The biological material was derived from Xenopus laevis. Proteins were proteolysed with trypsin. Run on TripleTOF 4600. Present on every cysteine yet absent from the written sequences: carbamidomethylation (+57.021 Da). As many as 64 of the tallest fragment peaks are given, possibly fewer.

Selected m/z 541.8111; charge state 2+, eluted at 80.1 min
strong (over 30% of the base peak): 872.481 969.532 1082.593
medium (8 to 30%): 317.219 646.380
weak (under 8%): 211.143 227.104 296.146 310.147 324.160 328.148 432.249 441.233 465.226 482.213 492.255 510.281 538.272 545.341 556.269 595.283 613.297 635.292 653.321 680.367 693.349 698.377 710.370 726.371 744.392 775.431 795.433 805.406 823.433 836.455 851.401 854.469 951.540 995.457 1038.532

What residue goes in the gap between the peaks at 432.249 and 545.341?
The difference is 113.092, which corresponds to leucine or isoleucine (L/I), residue mass 113.084.

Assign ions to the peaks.
b2 211.143; int PE 227.104; y3 317.219; int PPE 324.160; y4 432.249; y5 545.341; int PETLD 556.269; y6 646.380; int PPETLD 653.321; y7 775.431; a8 795.433; b8-H2O 805.406; b8 823.433; y8-H2O 854.469; y8 872.481; y9-H2O 951.540; y9 969.532

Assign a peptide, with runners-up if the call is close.
IPPETLDGLK (99%)